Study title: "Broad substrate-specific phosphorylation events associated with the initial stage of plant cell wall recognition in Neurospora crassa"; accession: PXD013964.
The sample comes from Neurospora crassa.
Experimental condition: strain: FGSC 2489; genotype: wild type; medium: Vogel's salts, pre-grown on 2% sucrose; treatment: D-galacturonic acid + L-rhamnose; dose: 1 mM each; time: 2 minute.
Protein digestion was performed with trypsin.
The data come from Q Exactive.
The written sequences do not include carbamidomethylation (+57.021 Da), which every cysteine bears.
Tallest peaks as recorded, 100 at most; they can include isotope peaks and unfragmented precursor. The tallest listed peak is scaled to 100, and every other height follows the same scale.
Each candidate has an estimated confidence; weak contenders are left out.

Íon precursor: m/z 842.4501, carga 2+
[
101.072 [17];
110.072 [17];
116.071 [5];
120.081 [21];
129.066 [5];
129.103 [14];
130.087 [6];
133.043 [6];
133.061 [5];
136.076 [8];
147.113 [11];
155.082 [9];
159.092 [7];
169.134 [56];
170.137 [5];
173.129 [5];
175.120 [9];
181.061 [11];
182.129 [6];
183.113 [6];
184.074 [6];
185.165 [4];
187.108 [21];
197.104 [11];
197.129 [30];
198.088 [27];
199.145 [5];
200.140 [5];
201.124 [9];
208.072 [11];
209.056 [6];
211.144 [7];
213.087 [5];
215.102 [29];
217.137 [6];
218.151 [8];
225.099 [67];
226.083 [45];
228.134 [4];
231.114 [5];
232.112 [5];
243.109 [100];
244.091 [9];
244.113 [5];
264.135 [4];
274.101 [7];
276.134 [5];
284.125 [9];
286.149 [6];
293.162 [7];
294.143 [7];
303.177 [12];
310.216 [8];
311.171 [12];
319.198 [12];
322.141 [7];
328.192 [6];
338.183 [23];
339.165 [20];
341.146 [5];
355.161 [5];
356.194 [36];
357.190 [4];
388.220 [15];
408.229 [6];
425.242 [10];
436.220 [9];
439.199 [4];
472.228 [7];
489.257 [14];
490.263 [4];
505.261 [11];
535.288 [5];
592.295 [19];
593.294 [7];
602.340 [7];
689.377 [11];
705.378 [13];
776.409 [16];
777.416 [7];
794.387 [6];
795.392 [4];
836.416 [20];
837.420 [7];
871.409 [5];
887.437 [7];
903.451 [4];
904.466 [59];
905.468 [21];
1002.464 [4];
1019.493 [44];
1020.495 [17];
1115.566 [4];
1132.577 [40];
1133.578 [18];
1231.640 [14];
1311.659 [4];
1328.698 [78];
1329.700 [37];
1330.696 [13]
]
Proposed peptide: QNLPVIDQSSLWNR(+14.02) (prob. 90%)
Mods: methylation on R14; Protein: Woronin body major protein (hex-1, P87252); Species: Neurospora crassa
Annotated peaks:
243.11,b2
1328.70,y11
225.10,b2-H2O
904.47,y7
169.13,PV-CO internal
226.08,b2-NH3
1019.49,y8
1132.58,y9
1329.70,y11 M+1
356.19,b3
197.13,PV internal
338.18,b3-H2O
905.47,y7 M+1
339.17,b3-NH3
1133.58,y9 M+1
1020.50,y8 M+1
101.07,a1
776.41,y6
1231.64,y10
489.26,y3
1330.70,y11 M+2
303.18,y2
689.38,y5
425.24,PVID internal
201.12,SL internal
244.09,DQ internal
436.22,b4-NH3
310.22,LPV internal
887.44,y7-NH3
159.09,imm(W)
472.23,y3-NH3
777.42,y6 M+1
602.34,y4
211.14,LP internal
183.11,SL-H2O internal
286.15,y2-NH3
244.11,b2 M+1
535.29,b5-NH3
200.14,NL-CO internal
170.14,PV-CO internal M+1
173.13,SL-CO internal
1002.46,y8-NH3
490.26,y3 M+1
228.13,NL internal